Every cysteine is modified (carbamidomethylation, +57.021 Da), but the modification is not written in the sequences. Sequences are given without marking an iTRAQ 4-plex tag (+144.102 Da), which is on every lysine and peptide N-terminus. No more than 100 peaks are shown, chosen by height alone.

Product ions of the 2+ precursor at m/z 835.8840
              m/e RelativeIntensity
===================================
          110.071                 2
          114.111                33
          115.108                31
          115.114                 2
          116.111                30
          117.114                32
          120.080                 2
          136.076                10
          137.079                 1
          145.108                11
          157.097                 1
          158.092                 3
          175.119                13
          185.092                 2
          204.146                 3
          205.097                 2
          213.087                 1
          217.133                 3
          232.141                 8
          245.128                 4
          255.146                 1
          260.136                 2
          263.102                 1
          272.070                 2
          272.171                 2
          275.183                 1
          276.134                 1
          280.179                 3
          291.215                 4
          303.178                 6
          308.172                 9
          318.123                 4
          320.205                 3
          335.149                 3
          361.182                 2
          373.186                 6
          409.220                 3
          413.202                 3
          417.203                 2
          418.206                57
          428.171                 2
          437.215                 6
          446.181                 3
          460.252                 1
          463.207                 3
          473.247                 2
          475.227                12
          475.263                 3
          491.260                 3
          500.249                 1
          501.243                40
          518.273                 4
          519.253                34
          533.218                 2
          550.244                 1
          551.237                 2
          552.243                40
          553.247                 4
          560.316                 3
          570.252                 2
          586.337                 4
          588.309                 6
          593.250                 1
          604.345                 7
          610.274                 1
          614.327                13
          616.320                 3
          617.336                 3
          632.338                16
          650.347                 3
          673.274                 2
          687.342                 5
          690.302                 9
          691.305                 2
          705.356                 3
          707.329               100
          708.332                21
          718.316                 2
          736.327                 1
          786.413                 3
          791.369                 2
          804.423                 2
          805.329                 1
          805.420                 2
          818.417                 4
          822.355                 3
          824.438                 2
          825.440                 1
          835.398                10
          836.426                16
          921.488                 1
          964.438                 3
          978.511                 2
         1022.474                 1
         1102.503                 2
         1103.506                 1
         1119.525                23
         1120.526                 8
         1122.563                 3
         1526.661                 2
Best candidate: YEDPSIDPFQCR
Match confidence: secure, 99%
Mods: only the fixed ones | Monoisotopic mass: 1669.7528 Da | Precursor error: +0.4 ppm | Backbone bonds with an ion: 11 of 11 | Observed mass: 1669.753 Da | Order not fixed by the main ion series: none
Peak labels: 114.111 = tag reporter | 115.108 = tag reporter | 115.114 = tag reporter | 116.111 = tag reporter | 117.114 = tag reporter | 120.080 = imm F | 136.076 = imm Y | 137.079 = imm Y M+1 | 145.108 = tag ion | 157.097 = int. PS-CO | 158.092 = y1-NH3 | 175.119 = y1 | 185.092 = int. PS | 213.087 = int. DP | 217.133 = int. PF-CO | 245.128 = int. PF | 276.134 = int. FQ | 280.179 = a1 | 308.172 = b1 | 318.123 = y2-NH3 | 335.149 = y2 | 373.186 = int. PFQ | 409.220 = a2 | 413.202 = int. DPSI | 437.215 = b2 | 446.181 = y3-NH3 | 463.207 = y3 | 533.218 = int. PFQC | 552.243 = b3 | 553.247 = b3 M+1 | 593.250 = y4-NH3 | 610.274 = y4 | 690.302 = y5-NH3 | 691.305 = y5-NH3 M+1 | 707.329 = y5 | 708.332 = a5 | 718.316 = b5-H2O | 736.327 = b5 | 805.329 = y6-NH3 | 822.355 = y6 | 964.438 = b7 | 1022.474 = y8 | 1102.503 = y9-NH3 | 1103.506 = y9-NH3 M+1 | 1119.525 = y9 | 1120.526 = y9 M+1

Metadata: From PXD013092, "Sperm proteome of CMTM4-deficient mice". The sample analysed here came from Mus musculus. Experimental condition: material: sperm; itraq mix: Cmtm4 knockout and wild type. The sample was digested using trypsin. Instrument used: Q Exactive.